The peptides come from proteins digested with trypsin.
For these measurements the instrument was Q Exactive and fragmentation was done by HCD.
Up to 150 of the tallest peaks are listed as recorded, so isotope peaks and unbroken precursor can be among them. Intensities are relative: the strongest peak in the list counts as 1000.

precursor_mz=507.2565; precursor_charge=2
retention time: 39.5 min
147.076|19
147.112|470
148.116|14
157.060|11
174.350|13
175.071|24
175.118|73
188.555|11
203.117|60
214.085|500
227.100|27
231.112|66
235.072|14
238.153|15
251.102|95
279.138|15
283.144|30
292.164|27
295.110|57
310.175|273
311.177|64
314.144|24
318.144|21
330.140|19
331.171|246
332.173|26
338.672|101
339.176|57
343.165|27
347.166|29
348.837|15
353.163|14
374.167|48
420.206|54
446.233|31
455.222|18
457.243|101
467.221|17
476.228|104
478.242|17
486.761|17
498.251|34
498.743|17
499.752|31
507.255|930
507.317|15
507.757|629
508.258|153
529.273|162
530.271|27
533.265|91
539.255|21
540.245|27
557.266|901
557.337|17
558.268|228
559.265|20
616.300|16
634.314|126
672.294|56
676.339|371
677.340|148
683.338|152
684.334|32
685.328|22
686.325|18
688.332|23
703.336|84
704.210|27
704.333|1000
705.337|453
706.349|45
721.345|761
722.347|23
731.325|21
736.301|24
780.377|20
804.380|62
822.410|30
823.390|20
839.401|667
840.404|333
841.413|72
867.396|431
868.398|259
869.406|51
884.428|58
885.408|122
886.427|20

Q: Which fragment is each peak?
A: 147.112 is y1 +K; 310.175 is y2 +Y; 457.243 is y3 +F; 683.338 is y5 +PE; 175.071 is b2 +SS; 331.171 is b3 +R; 557.266 is b5 +PE; 279.138 is b5^2+; 704.333 is b6 +F; 867.396 is b7 +Y; 292.164 is y2-H2O; 822.410 is y6-NH3; 455.222 is y7-NH3^2+; 157.060 is b2-H2O; 314.144 is b3-NH3; 539.255 is b5-H2O; 147.076 is a2; 529.273 is a5; 676.339 is a6; 839.401 is a7; 498.251 is p-H2O^2+; 498.743 is p-NH3^2+; 507.255 is p^2+; 227.100 is int. PE; 374.167 is int. PEF; 530.271 is int. RPEF; 148.116 is y1 13C; 311.177 is y2 13C; 332.173 is b3 13C; 507.757 is p^2+ 13C; 508.258 is p^2+ 13C2; 558.268 is b5 13C; 677.340 is a6 13C; 705.337 is b6 13C; 840.404 is a7 13C; 841.413 is a7 13C2; 868.398 is b7 13C; 869.406 is b7 13C2

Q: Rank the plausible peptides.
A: SSRPEFYK
Conf.: 98%
Lower-ranked matches: -
Probable co-eluting peptide: FM(+15.99)STSVGDR (2+), giving 175.118 is y1; 295.110 is b2; 347.166 is y3; 446.233 is y4; 533.265 is y5; 634.314 is y6; 721.345 is y7